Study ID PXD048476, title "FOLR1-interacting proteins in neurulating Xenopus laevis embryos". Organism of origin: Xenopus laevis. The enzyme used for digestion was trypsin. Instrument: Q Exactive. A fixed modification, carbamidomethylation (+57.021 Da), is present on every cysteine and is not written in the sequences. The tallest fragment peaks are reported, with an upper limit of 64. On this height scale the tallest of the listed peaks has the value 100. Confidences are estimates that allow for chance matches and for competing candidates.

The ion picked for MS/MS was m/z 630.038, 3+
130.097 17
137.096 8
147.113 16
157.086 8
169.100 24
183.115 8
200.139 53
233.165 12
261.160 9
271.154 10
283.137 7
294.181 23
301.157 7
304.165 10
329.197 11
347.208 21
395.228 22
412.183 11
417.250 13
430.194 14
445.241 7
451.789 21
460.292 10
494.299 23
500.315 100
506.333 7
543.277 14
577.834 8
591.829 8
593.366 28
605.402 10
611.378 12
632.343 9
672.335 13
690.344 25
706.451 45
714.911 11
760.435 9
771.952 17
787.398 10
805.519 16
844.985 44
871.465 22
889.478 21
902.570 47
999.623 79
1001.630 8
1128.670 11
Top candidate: AKFLGDKEPPVLVVTFK - near certain
PTMs: none; Formula: C91H146N20O23; Theoretical neutral mass: 1887.0870 Da; Explained intensity: 76%; Bond coverage: 14 of 16; Protein match: Vitellogenin-A2 (P18709); Position in protein: 1327-1343; Protein's organism: Xenopus laevis; Order not shown by the fragments: A1-K2, G5-D6
Matched peaks:
- 147.113: y1
- 183.115: b2-NH3
- 200.139: b2
- 233.165: int(FL-CO)
- 261.160: int(FL)
- 294.181: y2
- 329.197: b3-H2O
- 347.208: b3
- 395.228: y3
- 430.194: int(GDKE)
- 445.241: b8++
- 451.789: y8++
- 460.292: b4
- 494.299: y4
- 500.315: y9++
- 506.333: int(PPVLV)
- 591.829: b11++
- 593.366: y5
- 605.402: int(PPVLVV)
- 632.343: b6
- 706.451: y6
- 714.911: y13++
- 760.435: b7
- 805.519: y7
- 844.985: y15++
- 871.465: b8-H2O
- 889.478: b8
- 902.570: y8
- 999.623: y9
- 1128.670: y10